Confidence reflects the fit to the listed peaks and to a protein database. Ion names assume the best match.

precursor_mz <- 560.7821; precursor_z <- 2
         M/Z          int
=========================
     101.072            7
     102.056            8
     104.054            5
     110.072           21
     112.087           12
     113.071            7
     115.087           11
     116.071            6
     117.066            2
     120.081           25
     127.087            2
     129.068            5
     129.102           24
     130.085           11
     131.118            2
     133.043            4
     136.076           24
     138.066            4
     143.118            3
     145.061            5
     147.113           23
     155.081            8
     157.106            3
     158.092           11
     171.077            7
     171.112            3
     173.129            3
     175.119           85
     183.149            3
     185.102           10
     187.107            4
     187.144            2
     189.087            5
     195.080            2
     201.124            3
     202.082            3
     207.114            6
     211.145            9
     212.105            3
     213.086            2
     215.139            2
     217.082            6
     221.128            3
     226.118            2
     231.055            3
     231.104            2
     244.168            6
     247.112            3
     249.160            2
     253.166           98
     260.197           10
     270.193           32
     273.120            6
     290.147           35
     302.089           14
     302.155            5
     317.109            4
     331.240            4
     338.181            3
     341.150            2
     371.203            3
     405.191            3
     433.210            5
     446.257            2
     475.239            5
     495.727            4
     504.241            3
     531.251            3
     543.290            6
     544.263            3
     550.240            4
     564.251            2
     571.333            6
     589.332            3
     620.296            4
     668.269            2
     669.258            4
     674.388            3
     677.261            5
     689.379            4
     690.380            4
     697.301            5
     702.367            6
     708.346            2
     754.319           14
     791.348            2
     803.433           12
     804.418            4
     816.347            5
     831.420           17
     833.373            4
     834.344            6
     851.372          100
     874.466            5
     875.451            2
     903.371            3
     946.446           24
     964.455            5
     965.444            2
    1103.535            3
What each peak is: y(1)+ = 175.12; y(2)+ = 290.15; y(5)+ = 697.30; y(6)+ = 754.32; y(7)+ = 851.37; y(8)++ = 504.24; b(2)+ = 270.19; b(5)+ = 571.33; b(7)+ = 831.42; b(8)+ = 946.45; y(1)-NH3+ = 158.09; y(2)-NH3+ = 273.12; y(7)-NH3+ = 834.34; y(8)-NH3++ = 495.73; b(2)-NH3+ = 253.17; int. PG-CO = 127.09; int. PG = 155.08; int. PGFMED = 677.26; imm E = 102.06; imm M = 104.05; imm R-NH3 = 112.09; imm F = 120.08
Matches:
  LRPGFMEDR (0.99)
Modifications: none | Molecular formula: C48H77N15O14S | Precursor mass error: +0.1 ppm | Intensity explained: 55% | Bonds covered: 7 of 8 | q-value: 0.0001

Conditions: This one is from Rattus norvegicus. Conditions of this sample: material: primary hippocampal neurons, immunoprecipitate; time: 10 days in vitro. Enzyme: trypsin. The measurements were made on Q Exactive HF-X. Fragments with a clear isotope pattern were recalculated as singly charged ions.